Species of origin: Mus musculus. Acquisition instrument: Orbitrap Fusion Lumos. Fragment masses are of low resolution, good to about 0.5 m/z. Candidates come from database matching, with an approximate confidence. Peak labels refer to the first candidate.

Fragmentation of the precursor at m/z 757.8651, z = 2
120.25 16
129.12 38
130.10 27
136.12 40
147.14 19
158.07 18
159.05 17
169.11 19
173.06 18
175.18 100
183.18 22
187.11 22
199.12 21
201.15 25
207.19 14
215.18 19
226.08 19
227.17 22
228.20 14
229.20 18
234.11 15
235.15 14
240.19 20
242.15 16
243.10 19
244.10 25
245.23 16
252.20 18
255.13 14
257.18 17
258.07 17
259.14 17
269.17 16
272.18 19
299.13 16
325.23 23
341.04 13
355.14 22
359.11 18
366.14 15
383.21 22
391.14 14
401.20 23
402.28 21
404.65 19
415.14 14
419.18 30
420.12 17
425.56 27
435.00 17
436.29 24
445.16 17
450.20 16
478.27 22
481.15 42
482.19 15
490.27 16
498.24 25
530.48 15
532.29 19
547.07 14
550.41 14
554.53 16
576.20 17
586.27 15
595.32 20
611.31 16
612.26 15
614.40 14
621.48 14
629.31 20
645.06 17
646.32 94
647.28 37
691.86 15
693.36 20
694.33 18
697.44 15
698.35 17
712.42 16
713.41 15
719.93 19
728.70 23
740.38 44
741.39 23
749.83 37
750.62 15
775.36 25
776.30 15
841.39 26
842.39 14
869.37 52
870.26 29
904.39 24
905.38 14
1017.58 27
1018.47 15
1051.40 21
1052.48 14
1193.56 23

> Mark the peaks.
imm. F = 120.25; y1 = 175.18; a2 = 199.12; b2 = 227.17; a3 = 355.14; b3-17 = 366.14; b3 = 383.21; y3-17 = 419.18; y3 = 436.29; b4-17 = 481.15; b4-17 13C = 482.19; b4 = 498.24; y4-17 = 532.29; b5 = 611.31; y10^2 = 645.06; y5 = 646.32; y5 13C = 647.28; b6 = 740.38; b6 13C = 741.39; prec-17^2 = 749.83; y6 = 775.36; y6 13C = 776.30; b7 = 869.37; b7 13C = 870.26; y7 = 904.39; y7 13C = 905.38; y8 = 1017.58; y8 13C = 1018.47; b10 = 1193.56

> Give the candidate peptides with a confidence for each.
[-17.0265]-QDRDLEEPINFR [very strong]

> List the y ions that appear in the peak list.
y1, y3, y5, y6, y7, y8 and y10.

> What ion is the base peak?
mz=175.18; ion=y1; description=the last residue (R), charge 1+